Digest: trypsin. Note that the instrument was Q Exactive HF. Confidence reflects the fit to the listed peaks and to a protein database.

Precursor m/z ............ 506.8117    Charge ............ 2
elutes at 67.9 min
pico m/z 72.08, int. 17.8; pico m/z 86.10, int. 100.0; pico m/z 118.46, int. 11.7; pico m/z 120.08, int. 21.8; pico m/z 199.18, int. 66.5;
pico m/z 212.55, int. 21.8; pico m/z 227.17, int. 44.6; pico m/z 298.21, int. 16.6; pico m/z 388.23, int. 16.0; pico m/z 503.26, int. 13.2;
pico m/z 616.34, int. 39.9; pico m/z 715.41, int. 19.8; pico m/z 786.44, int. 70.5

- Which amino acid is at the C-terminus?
  Arginine (R).

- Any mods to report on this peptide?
  No, none to report.

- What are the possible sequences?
  LLAVIDNVR 0.99

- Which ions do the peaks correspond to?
  388.23: y3 | 503.26: y4 | 616.34: y5 | 715.41: y6 | 786.44: y7 | 227.17: b2 | 298.21: b3 | 199.18: a2 | 72.08: V immonium | 86.10: L/I immonium

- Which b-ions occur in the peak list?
  b2 and b3.

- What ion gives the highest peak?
  m/z: 86.10 | Ion: L/I immonium | Description: the immonium ion of leucine or isoleucine